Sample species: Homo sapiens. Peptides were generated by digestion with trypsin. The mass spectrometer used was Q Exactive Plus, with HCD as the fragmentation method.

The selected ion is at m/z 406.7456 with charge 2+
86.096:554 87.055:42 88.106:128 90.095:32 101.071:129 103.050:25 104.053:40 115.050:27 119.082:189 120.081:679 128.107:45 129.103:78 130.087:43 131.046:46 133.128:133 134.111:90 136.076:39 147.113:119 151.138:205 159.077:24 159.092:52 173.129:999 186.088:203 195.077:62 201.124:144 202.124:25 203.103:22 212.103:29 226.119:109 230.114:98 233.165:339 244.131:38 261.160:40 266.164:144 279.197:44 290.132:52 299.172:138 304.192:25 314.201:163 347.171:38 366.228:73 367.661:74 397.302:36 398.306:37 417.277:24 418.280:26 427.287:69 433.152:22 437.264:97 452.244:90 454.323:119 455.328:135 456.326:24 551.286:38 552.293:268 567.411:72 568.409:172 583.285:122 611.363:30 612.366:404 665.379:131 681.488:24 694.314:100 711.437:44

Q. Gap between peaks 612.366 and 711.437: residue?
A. The peaks are 99.071 apart, matching valine (V) with residue mass 99.068.

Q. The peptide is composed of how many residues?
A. 7 residues long.

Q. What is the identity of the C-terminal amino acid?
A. Lysine (K).

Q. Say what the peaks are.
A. 151.138 -> y1 +K[Label:2H(4)], 314.201 -> y2 +Y, 427.287 -> y3 +L, 612.366 -> y5 +GQ, 711.437 -> y6 +V, 201.124 -> b2 +TV, 133.128 -> y1-H2O, 134.111 -> y1-NH3, 173.129 -> a2, 299.172 -> int. GQL, 86.096 -> imm. L/I, 101.071 -> imm. Q, 136.076 -> imm. Y

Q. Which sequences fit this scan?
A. {"TVGQLYK[Label:2H(4)]": "confident, 99%"}

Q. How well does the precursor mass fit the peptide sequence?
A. Using the theoretical m/z of 406.7444, one obtains an error of +3.1 ppm.

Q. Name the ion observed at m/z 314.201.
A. The ion y2 accounts for m/z 314.201: the last 2 residues (YK), charge 1+.